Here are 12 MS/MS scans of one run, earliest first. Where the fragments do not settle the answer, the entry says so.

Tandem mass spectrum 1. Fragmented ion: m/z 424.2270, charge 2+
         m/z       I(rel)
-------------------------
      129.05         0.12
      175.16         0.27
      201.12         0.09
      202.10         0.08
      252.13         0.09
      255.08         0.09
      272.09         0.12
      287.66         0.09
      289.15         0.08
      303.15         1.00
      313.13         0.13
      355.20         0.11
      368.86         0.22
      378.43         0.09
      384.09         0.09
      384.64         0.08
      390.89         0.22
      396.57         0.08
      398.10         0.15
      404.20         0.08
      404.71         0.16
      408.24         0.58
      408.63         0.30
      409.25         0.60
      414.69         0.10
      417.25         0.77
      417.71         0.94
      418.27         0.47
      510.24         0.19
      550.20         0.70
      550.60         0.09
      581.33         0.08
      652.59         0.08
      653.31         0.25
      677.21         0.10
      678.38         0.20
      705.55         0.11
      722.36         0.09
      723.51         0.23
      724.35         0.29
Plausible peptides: unassigned

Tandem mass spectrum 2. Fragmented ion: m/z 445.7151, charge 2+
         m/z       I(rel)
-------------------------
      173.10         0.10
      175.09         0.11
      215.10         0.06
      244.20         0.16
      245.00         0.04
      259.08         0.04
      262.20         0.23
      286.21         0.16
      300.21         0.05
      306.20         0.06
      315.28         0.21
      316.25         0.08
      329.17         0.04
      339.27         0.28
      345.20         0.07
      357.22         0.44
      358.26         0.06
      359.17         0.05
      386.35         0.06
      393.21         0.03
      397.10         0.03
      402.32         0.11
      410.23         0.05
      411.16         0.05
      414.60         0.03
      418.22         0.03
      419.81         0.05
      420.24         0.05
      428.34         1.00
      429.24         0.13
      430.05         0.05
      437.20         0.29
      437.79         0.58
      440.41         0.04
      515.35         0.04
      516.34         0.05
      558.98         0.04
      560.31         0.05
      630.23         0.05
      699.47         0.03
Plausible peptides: no reliable match

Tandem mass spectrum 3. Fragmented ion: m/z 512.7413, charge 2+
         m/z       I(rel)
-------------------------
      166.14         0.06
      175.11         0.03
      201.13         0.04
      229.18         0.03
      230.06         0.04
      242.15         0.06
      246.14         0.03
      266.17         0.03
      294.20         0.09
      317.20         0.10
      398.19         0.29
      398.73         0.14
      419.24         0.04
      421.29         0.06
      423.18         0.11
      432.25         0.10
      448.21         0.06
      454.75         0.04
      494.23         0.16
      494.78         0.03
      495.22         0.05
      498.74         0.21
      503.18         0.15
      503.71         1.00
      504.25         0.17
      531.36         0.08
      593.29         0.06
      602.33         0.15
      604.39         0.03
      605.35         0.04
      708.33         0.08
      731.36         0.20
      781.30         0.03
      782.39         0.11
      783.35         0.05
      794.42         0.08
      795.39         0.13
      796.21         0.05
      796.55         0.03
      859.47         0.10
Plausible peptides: no reliable match

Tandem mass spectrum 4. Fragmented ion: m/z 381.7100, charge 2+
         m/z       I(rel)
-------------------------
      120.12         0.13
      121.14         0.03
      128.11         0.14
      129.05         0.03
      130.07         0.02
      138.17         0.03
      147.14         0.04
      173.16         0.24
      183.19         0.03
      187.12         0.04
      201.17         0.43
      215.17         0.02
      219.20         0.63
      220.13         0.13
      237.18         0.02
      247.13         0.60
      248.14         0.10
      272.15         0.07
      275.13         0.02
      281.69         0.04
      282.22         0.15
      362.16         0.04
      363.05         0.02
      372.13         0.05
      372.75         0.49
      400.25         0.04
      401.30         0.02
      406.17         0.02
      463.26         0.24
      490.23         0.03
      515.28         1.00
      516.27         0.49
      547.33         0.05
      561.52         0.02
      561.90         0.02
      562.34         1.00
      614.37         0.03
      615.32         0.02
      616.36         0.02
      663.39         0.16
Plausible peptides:
#1 VTVGMQK, secure, 98%
Monoisotopic mass: 761.4106 Da
Intensity explained: 43%
Backbone bonds with an ion: 4 of 6
Source protein: AAA+ ATPase domain-containing protein (AB1Y20_018915, A0AB34JR43)
Ion assignments: y1 at 147.14, a2 at 173.16, b2-H2O at 183.19, b2 at 201.17, a3 at 272.15, y5(2+) at 281.69, b3-H2O at 282.22, prec-H2O(2+) at 372.75, y4 at 463.26, y5 at 562.34, b6 at 616.36, y6 at 663.39

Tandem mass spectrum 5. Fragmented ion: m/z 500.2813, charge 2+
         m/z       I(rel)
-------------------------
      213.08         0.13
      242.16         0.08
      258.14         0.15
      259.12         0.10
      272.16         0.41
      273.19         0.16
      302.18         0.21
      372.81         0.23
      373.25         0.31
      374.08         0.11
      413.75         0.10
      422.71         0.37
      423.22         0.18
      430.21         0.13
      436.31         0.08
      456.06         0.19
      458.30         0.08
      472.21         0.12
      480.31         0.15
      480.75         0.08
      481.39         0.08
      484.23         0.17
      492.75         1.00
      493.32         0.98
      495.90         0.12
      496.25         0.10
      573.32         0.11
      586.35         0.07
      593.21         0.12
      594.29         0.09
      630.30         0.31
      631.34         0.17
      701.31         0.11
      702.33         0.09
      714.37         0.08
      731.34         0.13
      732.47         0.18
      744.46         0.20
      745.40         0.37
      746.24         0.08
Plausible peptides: no confident match

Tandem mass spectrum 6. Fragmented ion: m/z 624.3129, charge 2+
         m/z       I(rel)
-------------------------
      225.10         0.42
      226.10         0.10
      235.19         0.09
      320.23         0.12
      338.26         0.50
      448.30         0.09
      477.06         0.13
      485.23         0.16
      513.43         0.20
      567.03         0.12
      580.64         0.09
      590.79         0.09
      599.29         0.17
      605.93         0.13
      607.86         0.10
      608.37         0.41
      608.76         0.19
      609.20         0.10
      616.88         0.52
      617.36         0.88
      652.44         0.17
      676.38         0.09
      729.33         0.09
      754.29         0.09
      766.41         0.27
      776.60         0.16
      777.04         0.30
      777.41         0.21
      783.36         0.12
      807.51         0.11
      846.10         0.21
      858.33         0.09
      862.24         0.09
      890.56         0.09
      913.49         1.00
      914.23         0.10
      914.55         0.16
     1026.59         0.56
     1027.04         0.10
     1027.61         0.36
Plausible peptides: not identified

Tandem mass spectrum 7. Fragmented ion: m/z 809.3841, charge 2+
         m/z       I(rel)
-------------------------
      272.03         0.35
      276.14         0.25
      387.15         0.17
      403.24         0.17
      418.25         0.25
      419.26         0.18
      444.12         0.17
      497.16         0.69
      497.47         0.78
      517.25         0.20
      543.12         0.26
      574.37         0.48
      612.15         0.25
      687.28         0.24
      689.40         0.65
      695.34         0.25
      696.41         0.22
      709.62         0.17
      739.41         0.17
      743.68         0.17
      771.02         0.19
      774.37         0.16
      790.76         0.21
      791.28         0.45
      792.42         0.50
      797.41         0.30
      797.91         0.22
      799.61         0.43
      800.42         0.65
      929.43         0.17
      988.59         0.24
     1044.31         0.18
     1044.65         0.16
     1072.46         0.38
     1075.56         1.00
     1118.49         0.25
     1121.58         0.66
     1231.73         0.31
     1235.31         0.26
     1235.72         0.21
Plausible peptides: none found

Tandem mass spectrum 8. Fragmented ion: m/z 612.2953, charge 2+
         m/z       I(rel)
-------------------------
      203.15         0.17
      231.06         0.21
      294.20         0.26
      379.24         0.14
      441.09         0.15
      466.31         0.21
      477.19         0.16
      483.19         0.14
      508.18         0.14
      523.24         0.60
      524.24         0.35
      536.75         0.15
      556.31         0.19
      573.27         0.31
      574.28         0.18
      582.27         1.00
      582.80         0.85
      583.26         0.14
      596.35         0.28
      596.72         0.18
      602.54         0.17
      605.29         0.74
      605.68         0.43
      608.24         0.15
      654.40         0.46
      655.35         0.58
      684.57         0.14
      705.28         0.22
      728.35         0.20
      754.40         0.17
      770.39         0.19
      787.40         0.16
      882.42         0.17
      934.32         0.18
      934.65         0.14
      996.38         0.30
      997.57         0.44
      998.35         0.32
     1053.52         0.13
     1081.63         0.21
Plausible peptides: no reliable match

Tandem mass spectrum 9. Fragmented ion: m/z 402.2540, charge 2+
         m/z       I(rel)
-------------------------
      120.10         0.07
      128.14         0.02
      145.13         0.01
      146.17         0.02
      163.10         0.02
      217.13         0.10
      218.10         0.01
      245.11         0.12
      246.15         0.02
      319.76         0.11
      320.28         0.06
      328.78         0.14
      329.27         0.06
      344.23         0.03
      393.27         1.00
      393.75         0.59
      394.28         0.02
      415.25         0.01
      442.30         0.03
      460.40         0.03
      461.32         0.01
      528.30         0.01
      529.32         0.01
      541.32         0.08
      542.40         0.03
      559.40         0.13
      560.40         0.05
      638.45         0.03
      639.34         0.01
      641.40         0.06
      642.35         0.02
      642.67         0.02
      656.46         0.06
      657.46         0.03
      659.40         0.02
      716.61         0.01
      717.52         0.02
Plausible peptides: not identified

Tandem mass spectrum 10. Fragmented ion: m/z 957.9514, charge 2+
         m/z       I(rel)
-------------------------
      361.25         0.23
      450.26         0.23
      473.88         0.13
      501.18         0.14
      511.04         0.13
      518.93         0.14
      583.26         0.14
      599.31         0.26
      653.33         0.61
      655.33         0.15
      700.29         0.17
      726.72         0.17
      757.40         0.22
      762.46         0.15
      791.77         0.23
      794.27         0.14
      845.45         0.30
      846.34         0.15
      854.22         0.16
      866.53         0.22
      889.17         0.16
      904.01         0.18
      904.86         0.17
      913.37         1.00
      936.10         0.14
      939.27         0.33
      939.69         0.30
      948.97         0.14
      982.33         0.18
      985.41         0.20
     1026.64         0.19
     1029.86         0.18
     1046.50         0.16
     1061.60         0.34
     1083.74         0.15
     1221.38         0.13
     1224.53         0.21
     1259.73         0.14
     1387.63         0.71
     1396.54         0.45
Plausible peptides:
#1 EGDLIYYQGNSDAQLTK, probable, 90%
Monoisotopic mass: 1913.9007 Da
Intensity explained: 21%
Backbone bonds with an ion: 6 of 16
Source protein: Fe-S metabolism associated domain-containing protein (AB1Y20_021568, A0AB34JMK2)
Ion assignments: y3 at 361.25, y7 at 762.46, prec-H2O(2+) at 948.97, b8 at 982.33, y10 at 1061.60, y11 at 1224.53, y12 at 1387.63

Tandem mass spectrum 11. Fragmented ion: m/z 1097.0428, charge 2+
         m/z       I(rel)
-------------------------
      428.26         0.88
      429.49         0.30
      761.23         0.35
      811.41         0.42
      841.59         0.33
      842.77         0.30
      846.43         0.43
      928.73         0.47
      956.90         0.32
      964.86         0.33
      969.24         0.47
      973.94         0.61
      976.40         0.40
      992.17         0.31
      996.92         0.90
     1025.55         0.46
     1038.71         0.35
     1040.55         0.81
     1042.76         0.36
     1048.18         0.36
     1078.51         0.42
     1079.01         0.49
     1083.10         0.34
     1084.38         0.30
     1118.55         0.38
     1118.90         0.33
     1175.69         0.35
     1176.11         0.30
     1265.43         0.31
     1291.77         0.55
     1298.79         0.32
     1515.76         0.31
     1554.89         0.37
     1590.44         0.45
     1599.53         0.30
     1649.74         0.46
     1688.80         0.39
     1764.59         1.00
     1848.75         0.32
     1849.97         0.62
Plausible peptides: no reliable match

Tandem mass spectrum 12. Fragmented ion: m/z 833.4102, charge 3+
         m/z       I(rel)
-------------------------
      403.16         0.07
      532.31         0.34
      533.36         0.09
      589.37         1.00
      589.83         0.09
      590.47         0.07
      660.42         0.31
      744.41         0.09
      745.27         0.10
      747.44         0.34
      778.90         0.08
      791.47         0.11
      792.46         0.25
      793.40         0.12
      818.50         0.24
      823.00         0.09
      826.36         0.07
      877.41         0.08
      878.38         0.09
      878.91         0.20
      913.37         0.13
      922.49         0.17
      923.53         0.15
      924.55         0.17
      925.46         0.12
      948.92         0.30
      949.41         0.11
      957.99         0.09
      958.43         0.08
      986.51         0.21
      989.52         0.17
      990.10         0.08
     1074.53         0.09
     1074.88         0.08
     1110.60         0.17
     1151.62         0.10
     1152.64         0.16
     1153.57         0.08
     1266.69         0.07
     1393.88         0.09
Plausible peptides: no confident match

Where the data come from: Taxon: Prymnesium parvum. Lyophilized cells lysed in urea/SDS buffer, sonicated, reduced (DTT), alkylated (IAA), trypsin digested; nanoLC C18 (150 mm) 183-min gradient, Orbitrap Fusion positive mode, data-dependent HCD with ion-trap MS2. Sample details: strain: 12B1; material: lyophilized cell pellet; extract: tryptic peptides (urea/SDS lysate). The digestion used trypsin. Instrument used: Orbitrap Fusion. Fragmentation used: CID. The fragment scans are low resolution (about ±0.5 m/z).